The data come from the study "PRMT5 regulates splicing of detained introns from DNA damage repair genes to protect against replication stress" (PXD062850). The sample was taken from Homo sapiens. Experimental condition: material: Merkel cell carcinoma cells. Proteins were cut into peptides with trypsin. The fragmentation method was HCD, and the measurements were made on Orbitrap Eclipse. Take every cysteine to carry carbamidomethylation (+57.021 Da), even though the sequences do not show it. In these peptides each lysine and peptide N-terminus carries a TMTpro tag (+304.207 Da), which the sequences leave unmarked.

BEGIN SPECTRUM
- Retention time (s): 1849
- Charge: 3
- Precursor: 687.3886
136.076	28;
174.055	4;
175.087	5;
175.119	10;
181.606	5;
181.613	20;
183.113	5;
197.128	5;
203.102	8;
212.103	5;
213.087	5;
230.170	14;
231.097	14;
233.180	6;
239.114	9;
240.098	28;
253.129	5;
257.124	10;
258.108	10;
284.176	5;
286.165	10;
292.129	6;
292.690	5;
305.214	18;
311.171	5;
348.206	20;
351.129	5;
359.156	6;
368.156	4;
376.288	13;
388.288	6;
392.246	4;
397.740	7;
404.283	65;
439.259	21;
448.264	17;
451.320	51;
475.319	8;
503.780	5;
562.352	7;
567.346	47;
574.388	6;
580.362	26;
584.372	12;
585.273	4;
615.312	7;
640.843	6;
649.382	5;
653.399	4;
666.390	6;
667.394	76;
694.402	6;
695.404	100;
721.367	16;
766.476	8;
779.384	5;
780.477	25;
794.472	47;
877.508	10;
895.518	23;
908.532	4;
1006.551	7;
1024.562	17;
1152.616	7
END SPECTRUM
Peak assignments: 451.320 [y1 +K], 580.362 [y2 +E], 667.394 [y3 +S], 780.477 [y4 +I], 908.532 [y5 +Q], 404.283 [b1 +V], 567.346 [b2 +Y], 695.404 [b3 +Q], 794.472 [b4 +V], 895.518 [b5 +T], 1024.562 [b6 +E], 1152.616 [b7 +Q], 562.352 [y2-H2O], 649.382 [y3-H2O], 877.508 [b5-H2O], 1006.551 [b6-H2O], 376.288 [a1], 766.476 [a4], 203.102 [internal-TE-CO], 213.087 [internal-TE-H2O], 231.097 [internal-TE], 240.098 [internal-EQ-H2O], 257.124 [internal-QQ], 258.108 [internal-EQ], 292.129 [internal-YQ], 359.156 [internal-TEQ], 136.076 [imm. Y], 305.214 [whole tag]
Candidates, best first:
  VYQVTEQQISEK (confidence 99%)
Calculated mass: 2059.1447 Da | Precursor error: -0.3 ppm | Explained intensity: 70% | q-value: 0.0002 | Taxon: Homo sapiens